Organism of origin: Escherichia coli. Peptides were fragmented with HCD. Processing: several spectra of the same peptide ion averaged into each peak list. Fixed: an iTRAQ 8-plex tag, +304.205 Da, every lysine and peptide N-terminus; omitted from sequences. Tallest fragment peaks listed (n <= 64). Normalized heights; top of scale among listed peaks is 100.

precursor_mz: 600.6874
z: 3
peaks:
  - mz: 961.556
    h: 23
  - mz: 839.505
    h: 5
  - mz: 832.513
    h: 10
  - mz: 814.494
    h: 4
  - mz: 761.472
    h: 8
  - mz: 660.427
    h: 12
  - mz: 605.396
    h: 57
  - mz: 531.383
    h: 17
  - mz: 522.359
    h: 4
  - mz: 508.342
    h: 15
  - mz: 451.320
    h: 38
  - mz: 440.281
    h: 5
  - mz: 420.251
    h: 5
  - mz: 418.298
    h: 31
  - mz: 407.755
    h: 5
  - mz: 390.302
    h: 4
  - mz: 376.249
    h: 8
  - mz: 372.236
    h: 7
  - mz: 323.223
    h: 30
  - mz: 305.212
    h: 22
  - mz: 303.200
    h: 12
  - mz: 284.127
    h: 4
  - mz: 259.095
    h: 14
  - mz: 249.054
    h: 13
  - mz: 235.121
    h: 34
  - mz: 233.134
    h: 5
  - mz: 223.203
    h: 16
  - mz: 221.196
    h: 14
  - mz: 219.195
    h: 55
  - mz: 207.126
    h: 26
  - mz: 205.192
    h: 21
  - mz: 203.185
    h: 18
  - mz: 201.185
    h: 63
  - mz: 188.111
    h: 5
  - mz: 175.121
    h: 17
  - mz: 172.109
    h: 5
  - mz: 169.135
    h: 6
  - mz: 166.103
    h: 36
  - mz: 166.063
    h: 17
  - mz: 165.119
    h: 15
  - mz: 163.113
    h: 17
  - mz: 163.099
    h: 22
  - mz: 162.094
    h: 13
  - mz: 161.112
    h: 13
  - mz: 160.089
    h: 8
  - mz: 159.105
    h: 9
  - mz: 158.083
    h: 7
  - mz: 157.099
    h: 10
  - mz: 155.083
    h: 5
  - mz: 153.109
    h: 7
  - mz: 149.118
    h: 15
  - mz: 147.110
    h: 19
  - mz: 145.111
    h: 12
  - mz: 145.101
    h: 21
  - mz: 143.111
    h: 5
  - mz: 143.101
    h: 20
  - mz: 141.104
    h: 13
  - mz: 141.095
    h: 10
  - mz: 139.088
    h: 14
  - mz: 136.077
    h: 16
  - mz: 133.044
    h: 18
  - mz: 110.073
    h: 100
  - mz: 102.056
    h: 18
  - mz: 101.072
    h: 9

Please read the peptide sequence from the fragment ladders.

Taking the precursor at m/z 600.6874 with its charge of 3+, we get a neutral mass of 1799.040 Da.

y series, reading in from the C-terminus, initial value water plus a proton (19.018):
y1 451.320: +432.302 = K(+304.21)
y2 508.342: +57.022 = G
y3 605.396: +97.054 = P
y5 839.505: +234.109 = a gap that fits A + Y, or F + S, or H + P (order open)
Spacing between the final y ion and MH+: 960.54 = an unassigned stretch

b series, reading in from the N-terminus, initial value a proton (1.007):
b1 418.298: +417.291 = L/I with the terminal +304.21
b2 531.383: +113.085 = L/I
b3 660.427: +129.044 = E
b4 761.472: +101.045 = T
b5 832.513: +71.041 = A
b6 961.556: +129.043 = E

Combined: LLETAE<234.109>PGK. These steps give only the mass of each gap. Read L as L or I.

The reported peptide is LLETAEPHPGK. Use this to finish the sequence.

234.109 = PH (calculated 234.112)
Peptide mass: 1799.040 Da (calculated).

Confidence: very strong, 99%
Fragment matches: [(102.056, "Imm-E"), (110.073, "Imm-H"), (303.200, "y3(2+)"), (305.212, "cleaved tag"), (390.302, "a1"), (418.298, "b1"), (420.251, "y5(2+)"), (451.320, "y1"), (508.342, "y2"), (531.383, "b2"), (605.396, "y3"), (660.427, "b3"), (761.472, "b4"), (814.494, "b5-H2O"), (832.513, "b5"), (839.505, "y5"), (961.556, "b6")]